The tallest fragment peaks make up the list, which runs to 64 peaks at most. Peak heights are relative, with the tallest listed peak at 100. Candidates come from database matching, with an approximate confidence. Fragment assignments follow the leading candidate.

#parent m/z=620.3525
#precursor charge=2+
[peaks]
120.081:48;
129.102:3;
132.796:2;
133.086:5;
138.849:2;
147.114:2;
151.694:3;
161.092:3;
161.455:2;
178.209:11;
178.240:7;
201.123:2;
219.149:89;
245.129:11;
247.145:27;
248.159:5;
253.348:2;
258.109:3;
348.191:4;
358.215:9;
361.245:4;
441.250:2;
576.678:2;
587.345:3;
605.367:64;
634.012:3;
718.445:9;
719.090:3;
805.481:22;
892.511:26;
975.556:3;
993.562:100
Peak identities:
mz,ion
993.562,y(9)+
219.149,a(2)+
605.367,y(5)+
120.081,immonium F
247.145,b(2)+
892.511,y(8)+
805.481,y(7)+
245.129,internal-PF
718.445,y(6)+
358.215,internal-LPF
248.159,y(2)+
361.245,y(3)+
348.191,b(3)+
975.556,y(9)-H2O+
129.102,y(1)-H2O+
201.123,internal-VT
147.114,y(1)+
Sequence: FVTSSLPFITK
ID confidence: 0.99
Elemental formula: C60H94N12O16 | Monoisotopic mass: 1238.6911 Da | Precursor mass error: -0.5 ppm | Share of listed intensity explained: 89% | Backbone bonds with an ion: 8 of 10 | Observed mass: 1238.690 Da | Order taken from the database: F1-V2, P7-F8

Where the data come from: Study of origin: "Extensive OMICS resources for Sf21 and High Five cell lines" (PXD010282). The study's record names Spodoptera frugiperda and Trichoplusia ni. Recorded for this sample: strain: High Five; material: cells; extract: tryptic peptides, high pH reversed-phase prefractionated; method: MaxQuant Andromeda peak list, HCD FTMS. enzyme=trypsin. These are deconvoluted peaks, so an ion of higher charge, the precursor included, can appear at its 1+ m/z.